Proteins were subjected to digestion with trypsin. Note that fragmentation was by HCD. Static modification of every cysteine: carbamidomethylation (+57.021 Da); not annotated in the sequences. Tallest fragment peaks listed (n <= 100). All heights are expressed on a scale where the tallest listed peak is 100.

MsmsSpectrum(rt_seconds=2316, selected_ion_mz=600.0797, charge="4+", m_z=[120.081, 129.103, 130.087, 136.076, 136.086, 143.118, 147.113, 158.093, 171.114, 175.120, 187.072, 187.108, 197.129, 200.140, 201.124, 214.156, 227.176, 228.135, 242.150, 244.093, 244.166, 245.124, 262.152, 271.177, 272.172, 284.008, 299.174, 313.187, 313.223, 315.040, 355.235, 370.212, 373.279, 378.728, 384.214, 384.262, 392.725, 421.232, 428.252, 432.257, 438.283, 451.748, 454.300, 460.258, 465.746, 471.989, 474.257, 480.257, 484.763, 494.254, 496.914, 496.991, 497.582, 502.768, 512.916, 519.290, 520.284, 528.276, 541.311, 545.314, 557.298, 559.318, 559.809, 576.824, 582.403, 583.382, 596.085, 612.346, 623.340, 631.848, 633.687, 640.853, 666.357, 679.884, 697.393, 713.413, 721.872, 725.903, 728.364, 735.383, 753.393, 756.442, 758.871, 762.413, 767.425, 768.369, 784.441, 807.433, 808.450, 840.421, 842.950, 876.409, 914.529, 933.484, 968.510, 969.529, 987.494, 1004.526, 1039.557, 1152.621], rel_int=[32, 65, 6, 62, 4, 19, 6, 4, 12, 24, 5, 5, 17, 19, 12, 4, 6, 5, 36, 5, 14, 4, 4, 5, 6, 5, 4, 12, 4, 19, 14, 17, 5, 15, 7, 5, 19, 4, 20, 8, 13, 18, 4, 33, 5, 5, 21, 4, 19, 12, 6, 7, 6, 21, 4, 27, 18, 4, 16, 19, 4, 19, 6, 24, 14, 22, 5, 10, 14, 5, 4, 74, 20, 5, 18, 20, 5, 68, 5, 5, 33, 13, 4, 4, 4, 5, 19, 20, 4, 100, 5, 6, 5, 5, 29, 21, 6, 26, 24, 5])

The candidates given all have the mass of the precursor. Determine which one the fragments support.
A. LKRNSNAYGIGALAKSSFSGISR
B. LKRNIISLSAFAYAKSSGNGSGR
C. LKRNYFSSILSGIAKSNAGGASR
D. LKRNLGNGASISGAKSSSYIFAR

LKRNSNAYGIGALAKSSFSGISR, candidate A. b and y ions matched to peaks: 28 for A, 1 for B, 2 for C and 2 for D.

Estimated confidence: 99%
Ions assigned:
- immonium F, 120.081
- immonium Y, 136.076
- int(GI-CO), 143.118
- y1-NH3, 158.093
- int(GI), 171.114
- y1, 175.120
- int(AK), 200.140
- int(IS), 201.124
- int(GIG), 228.135
- int(IGA), 242.150
- y2-NH3, 245.124
- y2, 262.152
- int(GIGA), 299.174
- int(GALA), 313.187
- int(LAK), 313.223
- int(IGAL), 355.235
- b7-NH3(2+), 384.214
- int(ALAK), 384.262
- b7(2+), 392.725
- y4, 432.257
- b8-NH3(2+), 465.746
- b8(2+), 474.257
- y9(2+), 484.763
- b9-NH3(2+), 494.254
- b9(2+), 502.768
- y5, 519.290
- y10(2+), 520.284
- b10(2+), 559.318
- y11(2+), 576.824
- y12(2+), 612.346
- b12(2+), 623.340
- y13-H2O(2+), 631.848
- y13(2+), 640.853
- y6, 666.357
- b13(2+), 679.884
- y14(2+), 697.393
- b6, 713.413
- y15(2+), 725.903
- y7-H2O, 735.383
- y7, 753.393
- b7-NH3, 767.425
- b7, 784.441
- y16(2+), 807.433
- y8, 840.421
- y17(2+), 842.950
- y9, 968.510
- b9-NH3, 987.494
- b9, 1004.526
- y10, 1039.557
- y11, 1152.621